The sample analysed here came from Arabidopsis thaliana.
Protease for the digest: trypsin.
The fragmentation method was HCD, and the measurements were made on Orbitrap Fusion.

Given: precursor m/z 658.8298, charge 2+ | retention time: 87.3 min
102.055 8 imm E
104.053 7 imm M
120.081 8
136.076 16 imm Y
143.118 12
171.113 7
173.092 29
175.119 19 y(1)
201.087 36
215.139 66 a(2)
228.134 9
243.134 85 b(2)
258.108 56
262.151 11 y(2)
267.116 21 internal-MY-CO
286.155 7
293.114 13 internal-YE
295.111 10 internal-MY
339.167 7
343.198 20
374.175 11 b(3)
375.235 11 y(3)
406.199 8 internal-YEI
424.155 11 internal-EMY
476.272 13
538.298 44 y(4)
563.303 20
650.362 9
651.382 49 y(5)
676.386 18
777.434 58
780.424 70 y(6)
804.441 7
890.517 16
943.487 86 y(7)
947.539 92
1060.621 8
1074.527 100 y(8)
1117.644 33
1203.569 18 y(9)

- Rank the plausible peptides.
    LEMYEIYISR (almost certain)
Probable co-eluting peptide: AEGLGLTLSSLEK, charge 2, m/z 659.37; its peaks: b(2) 201.087, b(3) 258.108, y(4) 476.272, y(5) 563.303, y(6) 676.386, y(7) 777.434, y(8) 890.517, y(9) 947.539, y(10) 1060.621, y(11) 1117.644